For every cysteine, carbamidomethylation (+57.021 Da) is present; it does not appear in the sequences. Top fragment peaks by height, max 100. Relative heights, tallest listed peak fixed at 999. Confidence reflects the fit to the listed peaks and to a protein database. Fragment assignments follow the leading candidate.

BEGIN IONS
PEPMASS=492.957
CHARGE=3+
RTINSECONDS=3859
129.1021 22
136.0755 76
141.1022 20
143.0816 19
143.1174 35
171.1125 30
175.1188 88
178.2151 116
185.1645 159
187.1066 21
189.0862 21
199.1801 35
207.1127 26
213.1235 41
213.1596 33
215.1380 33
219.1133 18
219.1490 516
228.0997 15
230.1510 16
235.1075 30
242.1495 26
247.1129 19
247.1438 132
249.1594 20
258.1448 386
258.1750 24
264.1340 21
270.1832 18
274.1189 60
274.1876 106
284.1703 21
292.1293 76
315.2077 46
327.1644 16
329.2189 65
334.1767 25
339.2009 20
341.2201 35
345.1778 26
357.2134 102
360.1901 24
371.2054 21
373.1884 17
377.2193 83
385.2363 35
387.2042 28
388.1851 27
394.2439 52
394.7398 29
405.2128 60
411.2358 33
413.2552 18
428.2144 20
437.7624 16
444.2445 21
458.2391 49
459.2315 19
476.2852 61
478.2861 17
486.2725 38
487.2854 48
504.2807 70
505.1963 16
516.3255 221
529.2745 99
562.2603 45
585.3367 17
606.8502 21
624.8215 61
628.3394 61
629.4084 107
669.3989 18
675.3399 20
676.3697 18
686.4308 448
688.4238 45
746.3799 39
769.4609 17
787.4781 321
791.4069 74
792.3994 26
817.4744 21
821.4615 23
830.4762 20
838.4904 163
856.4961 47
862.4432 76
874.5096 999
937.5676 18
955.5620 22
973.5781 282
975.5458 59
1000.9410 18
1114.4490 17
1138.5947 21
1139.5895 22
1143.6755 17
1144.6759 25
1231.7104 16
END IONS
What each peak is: GL-CO internal at 143.12 | GL internal at 171.11 | y1 at 175.12 | VS internal at 187.11 | ST internal at 189.09 | FS-CO internal at 207.11 | a2 at 219.15 | FS internal at 235.11 | b2 at 247.14 | SGL internal at 258.14 | GLV internal at 270.18 | FSG-H2O internal at 274.12 | y2 at 274.19 | FSG internal at 292.13 | y4 2+ at 315.21 | b3 at 334.18 | VSTG internal at 345.18 | SGLV internal at 357.21 | b4-H2O at 373.19 | y6-H2O 2+ at 385.24 | y6 2+ at 394.24 | FSGL internal at 405.21 | y7 2+ at 437.76 | a5 at 476.29 | y8-H2O 2+ at 478.29 | b5-H2O at 486.27 | b5 at 504.28 | y3 at 516.33 | b6-H2O at 585.34 | y11-H2O 2+ at 606.85 | y4 at 629.41 | y5-NH3 at 669.40 | y5 at 686.43 | y6-H2O at 769.46 | y6 at 787.48 | y7-H2O at 856.50 | y7 at 874.51 | y8-H2O at 955.56 | y8 at 973.58 | y10 at 1143.68
Assignment: VFSGLVSTGLK(gg)VR
ID confidence: high
Mods: a diglycine remnant of ubiquitin on K11
Chemical formula: C66H113N19O19
Theoretical neutral mass: 1475.8460 Da
Protein: Elongation factor 2 (EEF2, P13639)
Precursor neutral mass: 1475.849 Da
Order taken from the database: V1-F2, G4-L5
Likely interfering peptide: VIQYLAYVASSHK (3+), giving b2 at 213.16 | y2 at 284.17 | b3 at 341.22 | y3 at 371.21 | y4 at 458.24 | y5 at 529.27 | y6 at 628.34 | y7 at 791.41 | y8 at 862.44 | y10 at 1138.59

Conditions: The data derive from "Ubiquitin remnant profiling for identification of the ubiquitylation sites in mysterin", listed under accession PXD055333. Taxon: Homo sapiens. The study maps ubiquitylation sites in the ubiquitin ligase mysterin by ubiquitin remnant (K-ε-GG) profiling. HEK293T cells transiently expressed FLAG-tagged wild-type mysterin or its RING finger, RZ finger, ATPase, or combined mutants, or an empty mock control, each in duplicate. The sample: strain: HEK293T; material: cells; genotype: mysterin RING finger mutant (H4014N) overexpression; extract: K-ε-GG ubiquitin remnant peptide enrichment. Proteins were proteolysed with trypsin. Precursors were fragmented using HCD; instrument: Orbitrap Fusion Lumos.